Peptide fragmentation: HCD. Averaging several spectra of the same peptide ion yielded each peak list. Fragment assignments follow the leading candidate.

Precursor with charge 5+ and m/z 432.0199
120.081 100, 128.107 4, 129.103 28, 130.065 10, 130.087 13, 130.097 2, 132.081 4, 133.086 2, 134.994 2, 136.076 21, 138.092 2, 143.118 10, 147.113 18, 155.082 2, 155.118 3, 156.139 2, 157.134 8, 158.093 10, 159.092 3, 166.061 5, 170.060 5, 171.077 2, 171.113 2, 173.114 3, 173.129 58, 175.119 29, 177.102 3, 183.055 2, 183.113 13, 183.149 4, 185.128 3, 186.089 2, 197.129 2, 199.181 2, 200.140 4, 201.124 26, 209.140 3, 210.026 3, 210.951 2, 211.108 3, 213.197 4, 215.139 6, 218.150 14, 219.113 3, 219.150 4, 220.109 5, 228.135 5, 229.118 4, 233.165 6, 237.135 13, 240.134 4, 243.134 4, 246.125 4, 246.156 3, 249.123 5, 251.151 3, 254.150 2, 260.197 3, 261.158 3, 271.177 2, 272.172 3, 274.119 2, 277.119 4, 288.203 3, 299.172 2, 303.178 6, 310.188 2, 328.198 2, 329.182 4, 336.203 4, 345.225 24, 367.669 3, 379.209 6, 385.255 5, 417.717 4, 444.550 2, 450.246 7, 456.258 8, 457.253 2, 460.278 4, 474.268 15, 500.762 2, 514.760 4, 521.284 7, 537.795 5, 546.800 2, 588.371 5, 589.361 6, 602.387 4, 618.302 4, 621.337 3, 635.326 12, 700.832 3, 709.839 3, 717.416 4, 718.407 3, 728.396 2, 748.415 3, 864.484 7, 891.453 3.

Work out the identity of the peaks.
y1 175.119, y2 288.203, y3 345.225, y3^2 173.114, y4 474.268, y5 621.337, b2 237.135, b3 336.203, b8 891.453, b9^2 514.760, y1-17 158.093, y2-17 271.177, y3-17 328.198, y4-18 456.258, b13-18^2 709.839, a2 209.140, F immonium 120.081, Y immonium 136.076, y4-18 isotope 457.253

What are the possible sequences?
* VHVM(ox)SHALHYGTSVFEGIR (0.99)

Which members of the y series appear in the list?
y1, y2, y3, y4 and y5.